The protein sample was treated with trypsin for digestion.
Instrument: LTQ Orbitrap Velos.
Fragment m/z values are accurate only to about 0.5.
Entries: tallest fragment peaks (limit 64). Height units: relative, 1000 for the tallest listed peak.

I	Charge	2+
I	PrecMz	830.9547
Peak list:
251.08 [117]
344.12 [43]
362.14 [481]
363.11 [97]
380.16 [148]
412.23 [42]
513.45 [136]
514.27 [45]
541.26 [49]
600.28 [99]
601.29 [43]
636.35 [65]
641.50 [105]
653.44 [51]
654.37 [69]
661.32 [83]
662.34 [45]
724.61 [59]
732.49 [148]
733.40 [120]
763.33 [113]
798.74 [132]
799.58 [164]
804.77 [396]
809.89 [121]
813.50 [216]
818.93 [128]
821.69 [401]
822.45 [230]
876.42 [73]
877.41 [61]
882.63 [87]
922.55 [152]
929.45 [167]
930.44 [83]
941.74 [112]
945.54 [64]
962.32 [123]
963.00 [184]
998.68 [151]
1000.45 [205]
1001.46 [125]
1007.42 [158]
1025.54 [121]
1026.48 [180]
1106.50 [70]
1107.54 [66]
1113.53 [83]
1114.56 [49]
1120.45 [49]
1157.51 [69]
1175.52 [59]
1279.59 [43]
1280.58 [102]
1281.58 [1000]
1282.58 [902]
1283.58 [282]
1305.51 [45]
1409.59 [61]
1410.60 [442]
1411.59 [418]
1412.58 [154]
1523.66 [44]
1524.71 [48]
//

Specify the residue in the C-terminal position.
R, arginine.

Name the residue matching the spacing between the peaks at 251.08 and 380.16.
Subtraction gives 129.08, which matches the residue mass of glutamate (E) (129.04).

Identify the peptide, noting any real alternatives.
{"HLEPALAFQLELNR[Label:13C(6)15N(4)]": 0.99}

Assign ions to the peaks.
251.08 b(2)+
362.14 b(3)-H2O+
363.11 b(3)-H2O+ isotope
380.16 b(3)+
412.23 y(3)+
541.26 y(4)+
636.35 y(5)-H2O+
641.50 y(11)++
654.37 y(5)+
661.32 b(6)+
662.34 b(6)+ isotope
821.69 precursor-H2O++
929.45 y(7)+
930.44 y(7)+ isotope
1000.45 y(8)+
1001.46 y(8)+ isotope
1007.42 b(9)+
1113.53 y(9)+
1114.56 y(9)+ isotope
1120.45 b(10)+
1281.58 y(11)+
1282.58 y(11)+ isotope
1410.60 y(12)+
1411.59 y(12)+ isotope
1523.66 y(13)+
1524.71 y(13)+ isotope

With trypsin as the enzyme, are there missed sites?
No missed cleavages.

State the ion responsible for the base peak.
You are looking at y(11)+ at m/z 1281.58, which corresponds to the last 11 residues (PALAFQLELNR), charge 1+.